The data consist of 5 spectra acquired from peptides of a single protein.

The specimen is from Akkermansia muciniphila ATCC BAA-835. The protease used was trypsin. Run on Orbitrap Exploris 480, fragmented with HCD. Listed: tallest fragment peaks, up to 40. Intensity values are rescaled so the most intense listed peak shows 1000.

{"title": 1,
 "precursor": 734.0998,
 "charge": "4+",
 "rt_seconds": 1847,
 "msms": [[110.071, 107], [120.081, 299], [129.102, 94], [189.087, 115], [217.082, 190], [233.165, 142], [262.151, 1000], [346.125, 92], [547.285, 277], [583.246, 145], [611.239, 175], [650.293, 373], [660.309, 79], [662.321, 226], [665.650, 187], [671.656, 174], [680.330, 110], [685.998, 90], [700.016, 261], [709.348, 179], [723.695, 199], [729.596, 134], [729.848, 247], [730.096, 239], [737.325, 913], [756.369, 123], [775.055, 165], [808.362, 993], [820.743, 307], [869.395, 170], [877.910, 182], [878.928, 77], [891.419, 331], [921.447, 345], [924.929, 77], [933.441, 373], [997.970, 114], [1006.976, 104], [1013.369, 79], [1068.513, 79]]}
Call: SEEQHGSEENGGIRINKFLASCGIDSR
Certainty: 0.99
What each peak is: 262.151: y2; 547.285: y5; 650.293: y6; 737.325: y7; 808.362: y8; 921.447: y9; 1068.513: y10; 775.055: y22(3+); 820.743: y23(3+); 217.082: b2; 346.125: b3; 611.239: b5; 869.395: b16(2+); 933.441: b17(2+); 1006.976: b18(2+); 671.656: b18(3+); 709.348: b19(3+); 891.419: b25(3+); 924.929: b17-NH3(2+); 997.970: b18-H2O(2+); 189.087: a2; 583.246: a5; 729.596: p-H2O(4+); 729.848: p-NH3(4+); 110.071: immonium H; 120.081: immonium F; 730.096: p-NH3(4+) iso1

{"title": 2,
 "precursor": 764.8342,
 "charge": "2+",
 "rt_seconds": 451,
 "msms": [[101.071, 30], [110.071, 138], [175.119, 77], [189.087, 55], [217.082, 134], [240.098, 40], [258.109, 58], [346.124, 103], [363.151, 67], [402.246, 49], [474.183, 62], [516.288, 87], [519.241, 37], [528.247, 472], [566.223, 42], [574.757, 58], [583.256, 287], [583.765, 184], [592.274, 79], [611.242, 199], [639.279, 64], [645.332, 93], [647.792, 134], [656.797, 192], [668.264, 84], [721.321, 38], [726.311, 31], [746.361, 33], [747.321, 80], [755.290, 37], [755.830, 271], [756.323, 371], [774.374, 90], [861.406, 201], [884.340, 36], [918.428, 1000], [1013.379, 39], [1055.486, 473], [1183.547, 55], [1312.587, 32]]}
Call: SEEQHGSEENGGIR
Certainty: 0.99
What each peak is: 175.119: y1; 402.246: y4; 516.288: y5; 645.332: y6; 774.374: y7; 861.406: y8; 918.428: y9; 1055.486: y10; 528.247: y10(2+); 1183.547: y11; 592.274: y11(2+); 1312.587: y12; 656.797: y12(2+); 721.321: y13(2+); 217.082: b2; 346.124: b3; 474.183: b4; 611.242: b5; 668.264: b6; 755.290: b7; 884.340: b8; 1013.379: b9; 519.241: y10-H2O(2+); 583.765: y11-NH3(2+); 647.792: y12-H2O(2+); 189.087: a2; 755.830: p-H2O(2+); 756.323: p-NH3(2+); 240.098: internal EQ-H2O; 258.109: internal EQ; 101.071: immonium Q; 110.071: immonium H

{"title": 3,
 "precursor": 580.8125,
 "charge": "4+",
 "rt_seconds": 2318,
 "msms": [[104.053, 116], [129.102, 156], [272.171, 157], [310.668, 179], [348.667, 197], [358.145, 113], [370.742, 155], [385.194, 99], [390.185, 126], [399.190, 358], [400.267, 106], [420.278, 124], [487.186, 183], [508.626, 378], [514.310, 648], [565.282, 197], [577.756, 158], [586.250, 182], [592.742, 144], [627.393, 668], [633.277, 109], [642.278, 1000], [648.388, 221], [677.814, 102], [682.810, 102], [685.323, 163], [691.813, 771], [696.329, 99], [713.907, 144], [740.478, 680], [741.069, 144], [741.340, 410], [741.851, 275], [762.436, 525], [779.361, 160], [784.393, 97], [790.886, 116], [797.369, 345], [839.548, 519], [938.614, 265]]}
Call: VDGRHMTPMEEVVVLLNKPR
Certainty: 0.99
What each peak is: 272.171: y2; 400.267: y3; 514.310: y4; 627.393: y5; 740.478: y6; 370.742: y6(2+); 839.548: y7; 420.278: y7(2+); 938.614: y8; 648.388: y11(2+); 713.907: y12(2+); 762.436: y13(2+); 508.626: y13(3+); 565.282: b5; 696.329: b6; 348.667: b6(2+); 797.369: b7; 399.190: b7(2+); 577.756: b10(2+); 642.278: b11(2+); 691.813: b12(2+); 741.340: b13(2+); 790.886: b14(2+); 779.361: b7-H2O; 390.185: b7-H2O(2+); 633.277: b11-H2O(2+); 682.810: b12-H2O(2+); 358.145: internal PME; 487.186: internal PMEE; 586.250: internal PMEEV; 685.323: internal PMEEVV; 104.053: immonium M

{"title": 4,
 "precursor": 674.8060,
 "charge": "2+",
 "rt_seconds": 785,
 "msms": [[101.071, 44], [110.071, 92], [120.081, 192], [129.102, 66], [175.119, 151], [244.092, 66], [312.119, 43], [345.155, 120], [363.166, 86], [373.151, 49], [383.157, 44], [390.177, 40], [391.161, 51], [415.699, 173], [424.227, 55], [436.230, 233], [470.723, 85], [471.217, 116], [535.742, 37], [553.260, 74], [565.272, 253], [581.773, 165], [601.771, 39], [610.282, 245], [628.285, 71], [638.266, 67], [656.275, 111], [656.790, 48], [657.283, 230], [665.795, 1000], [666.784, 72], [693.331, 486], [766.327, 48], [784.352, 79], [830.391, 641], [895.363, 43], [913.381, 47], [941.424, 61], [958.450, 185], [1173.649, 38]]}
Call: EGGFQHQEGGFR
Certainty: 0.99
What each peak is: 175.119: y1; 436.230: y4; 565.272: y5; 693.331: y6; 830.391: y7; 415.699: y7(2+); 958.450: y8; 553.260: y9(2+); 581.773: y10(2+); 610.282: y11(2+); 244.092: b3; 391.161: b4; 656.275: b6; 913.381: b8; 941.424: y8-NH3; 470.723: y8-H2O(2+); 471.217: y8-NH3(2+); 601.771: y11-NH3(2+); 373.151: b4-H2O; 638.266: b6-H2O; 766.327: b7-H2O; 895.363: b8-H2O; 363.166: a4; 628.285: a6; 665.795: p-H2O(2+); 390.177: internal GGFQ; 101.071: immonium Q; 110.071: immonium H; 120.081: immonium F

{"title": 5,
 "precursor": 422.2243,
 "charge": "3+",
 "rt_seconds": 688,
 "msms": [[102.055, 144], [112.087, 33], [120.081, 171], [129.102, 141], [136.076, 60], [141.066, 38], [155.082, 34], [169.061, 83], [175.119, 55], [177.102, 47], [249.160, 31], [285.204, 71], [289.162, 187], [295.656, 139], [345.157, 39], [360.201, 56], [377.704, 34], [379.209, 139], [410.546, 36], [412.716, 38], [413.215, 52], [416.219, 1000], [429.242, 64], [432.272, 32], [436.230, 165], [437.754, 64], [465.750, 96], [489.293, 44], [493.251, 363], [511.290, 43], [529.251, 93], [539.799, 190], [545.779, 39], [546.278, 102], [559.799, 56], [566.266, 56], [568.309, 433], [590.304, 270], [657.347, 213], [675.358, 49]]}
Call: EGGFRKPGFGGR
Certainty: 0.99
What each peak is: 175.119: y1; 289.162: y3; 436.230: y4; 493.251: y5; 590.304: y6; 295.656: y6(2+); 437.754: y8(2+); 511.290: y9(2+); 539.799: y10(2+); 360.201: y10(3+); 568.309: y11(2+); 379.209: y11(3+); 675.358: b6; 545.779: b11(2+); 429.242: y8-NH3(2+); 559.799: y11-NH3(2+); 169.061: b2-H2O; 529.251: b5-H2O; 657.347: b6-H2O; 377.704: b7-H2O(2+); 102.055: a1; 416.219: p-H2O(3+); 155.082: internal PG; 285.204: internal RK; 432.272: internal FRK; 489.293: internal GFRK; 112.087: immonium R-NH3; 120.081: immonium F

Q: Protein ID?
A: Pseudouridine synthase (Amuc_0242, B2UMD6).

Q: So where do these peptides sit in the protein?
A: SEEQHGSEENGGIR (2-15), SEEQHGSEENGGIRINKFLASCGIDSR (2-28), VDGRHMTPMEEVVVLLNKPR (62-81), EGGFQHQEGGFR (373-384), EGGFRKPGFGGR (444-455).

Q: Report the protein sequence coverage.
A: The peptides include 71 of the 467 residues of the protein (15%).